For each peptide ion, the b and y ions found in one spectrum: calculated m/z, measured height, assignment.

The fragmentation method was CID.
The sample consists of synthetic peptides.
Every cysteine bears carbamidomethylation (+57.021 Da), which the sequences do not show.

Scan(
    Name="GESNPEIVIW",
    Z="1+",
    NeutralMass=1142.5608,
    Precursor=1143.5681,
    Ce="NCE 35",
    mz_array=np.array([388.146,417.250,485.199,530.334,614.242,659.376,727.326,756.429,826.394,870.472,939.478,957.504,1086.547]),
    intensity_array=np.array([1,2,1,2,2,1,32,9,77,2,100,4,1]),
    ann=["b4","y3","b5","y4","b6","y5","b7","y6","b8","y7","b9","y8","y9"]
)

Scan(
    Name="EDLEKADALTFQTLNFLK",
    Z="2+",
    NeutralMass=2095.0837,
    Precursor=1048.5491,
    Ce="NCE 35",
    mz_array=np.array([358.161,407.265,487.203,493.245,521.308,556.311,615.298,617.304,634.392,648.372,681.333,686.336,731.857,735.440,741.404,788.399,801.362,805.451,845.420,863.499,869.972,872.400,918.954,926.514,975.496,984.028,985.484,1010.567,1086.531,1111.615,1224.699,1233.600,1295.736,1361.658,1410.763,1462.706,1481.800,1575.790,1609.895,1738.937,1836.901,1852.021,1949.985,1967.048]),
    intensity_array=np.array([2,5,10,1,15,1,5,1,7,1,1,18,2,22,6,3,30,32,7,29,11,19,13,67,13,17,33,51,14,100,51,15,71,9,77,5,88,9,13,2,5,1,6,1]),
    ann=["b3","y3","b4","b9(2+)","y4","y9(2+)","b5","b11(2+)","y5","y11(2+)","b12(2+)","b6","b13(2+)","y6","y13(2+)","b14(2+)","b7","y14(2+)","b15(2+)","y7","y15(2+)","b8","b16(2+)","y16(2+)","b17(2+)","y17(2+)","b9","y8","b10","y9","y10","b11","y11","b12","y12","b13","y13","b14","y14","y15","b16","y16","b17","y17"]
)

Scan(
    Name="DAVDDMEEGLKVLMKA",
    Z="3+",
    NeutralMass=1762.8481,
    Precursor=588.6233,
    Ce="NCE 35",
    mz_array=np.array([175.099,187.071,218.150,281.175,286.140,345.223,349.190,401.167,430.275,462.274,494.797,516.194,559.318,561.343,602.264,624.838,647.234,651.798,682.352,689.438,708.340,739.865,773.860,776.277,789.399,802.522,824.918,837.907,859.543,905.319,962.341,988.586,1075.425,1117.629,1203.520,1302.588,1415.672,1546.713]),
    intensity_array=np.array([1,5,1,1,5,1,1,1,1,1,2,1,5,5,1,4,1,1,6,1,1,100,1,1,93,1,1,1,1,1,1,1,1,1,1,1,1,1]),
    ann=["y3(2+)","b2","y2","y5(2+)","b3","y6(2+)","y3","b4","y8(2+)","y4","y9(2+)","b5","y10(2+)","y5","b11(2+)","y11(2+)","b6","b12(2+)","y12(2+)","y6","b13(2+)","y13(2+)","b14(2+)","b7","y14(2+)","y7","y15(2+)","b15(2+)","y8","b8","b9","y9","b10","y10","b11","b12","b13","b14"]
)

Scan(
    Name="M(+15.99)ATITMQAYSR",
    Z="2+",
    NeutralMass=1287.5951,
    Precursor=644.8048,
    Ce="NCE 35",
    mz_array=np.array([219.080,262.151,320.127,378.179,425.214,433.212,485.245,496.251,534.259,535.769,571.287,624.310,665.300,755.350,793.358,856.398,864.395,969.482,1027.459,1070.530,1114.491,1141.567]),
    intensity_array=np.array([24,18,14,7,25,13,4,26,15,8,21,38,39,27,7,100,11,48,20,37,8,12]),
    ann=["b2","y2","b3","y6(2+)","y3","b4","y8(2+)","y4","b5","y9(2+)","y10(2+)","y5","b6","y6","b7","y7","b8","y8","b9","y9","b10","y10"]
)

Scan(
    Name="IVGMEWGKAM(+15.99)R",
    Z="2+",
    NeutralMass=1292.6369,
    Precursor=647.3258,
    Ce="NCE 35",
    mz_array=np.array([213.160,270.181,289.658,322.154,382.697,393.191,401.222,447.219,451.234,512.739,521.286,530.264,541.250,560.270,578.308,590.784,716.344,764.387,773.365,893.430,901.460,972.497,1024.470,1081.492,1119.533,1180.560]),
    intensity_array=np.array([5,8,1,3,5,11,4,2,1,14,6,8,100,3,25,38,5,40,4,27,6,4,4,41,5,1]),
    ann=["b2","b3","y5(2+)","y2","y6(2+)","y3","b4","y7(2+)","b8(2+)","y8(2+)","y4","b5","y9(2+)","b10(2+)","y5","y10(2+)","b6","y6","b7","y7","b8","b9","y8","y9","b10","y10"]
)

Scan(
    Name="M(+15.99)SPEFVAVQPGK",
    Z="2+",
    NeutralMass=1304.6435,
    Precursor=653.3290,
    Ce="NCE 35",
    mz_array=np.array([204.134,235.075,300.179,301.187,332.127,423.248,429.246,461.170,528.314,536.295,599.351,608.238,698.420,707.307,778.344,845.488,877.412,974.531,1005.471,1071.583,1102.524,1158.615,1159.545]),
    intensity_array=np.array([3,18,1,59,3,3,30,6,16,100,52,15,25,22,9,18,47,5,66,99,2,4,5]),
    ann=["y2","b2","y6(2+)","y3","b3","y8(2+)","y4","b4","y5","y10(2+)","y6","b5","y7","b6","b7","y8","b8","y9","b9","y10","b10","y11","b11"]
)